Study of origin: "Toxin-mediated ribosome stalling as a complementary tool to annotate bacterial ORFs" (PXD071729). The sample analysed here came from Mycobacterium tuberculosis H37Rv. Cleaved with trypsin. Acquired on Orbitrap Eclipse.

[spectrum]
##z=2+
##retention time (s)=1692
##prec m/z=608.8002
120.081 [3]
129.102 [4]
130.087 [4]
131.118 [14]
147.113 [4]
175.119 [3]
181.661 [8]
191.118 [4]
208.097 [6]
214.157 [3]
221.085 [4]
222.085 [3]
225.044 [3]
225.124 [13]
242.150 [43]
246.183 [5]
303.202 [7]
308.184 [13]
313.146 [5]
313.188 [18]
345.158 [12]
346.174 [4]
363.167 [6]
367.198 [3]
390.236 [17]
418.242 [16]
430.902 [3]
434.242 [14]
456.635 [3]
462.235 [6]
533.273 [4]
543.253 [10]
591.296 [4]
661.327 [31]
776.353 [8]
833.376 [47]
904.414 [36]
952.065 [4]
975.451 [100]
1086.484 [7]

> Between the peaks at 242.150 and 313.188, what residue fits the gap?
The distance between the peaks is 71.038, which fits the residue mass of alanine (A), 71.037.

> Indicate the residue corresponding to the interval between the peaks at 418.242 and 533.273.
The gap equals 115.031 and corresponds to aspartate (D), which has a residue mass of 115.027.

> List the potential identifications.
LQAAGDGADATAR - secure, 99%

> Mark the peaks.
y11	975.451
y9	833.376
b2	242.150
y10	904.414
y7	661.327
b3	313.188
y4	418.242
b2-NH3	225.124
y12-H2O++	543.253
y8	776.353
y12-NH3	1086.484
y5	533.273
a2	214.157
y1	175.119
b4-NH3	367.198

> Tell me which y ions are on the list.
y1, y4, y5, y7, y8, y9, y10 and y11.

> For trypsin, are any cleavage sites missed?
No.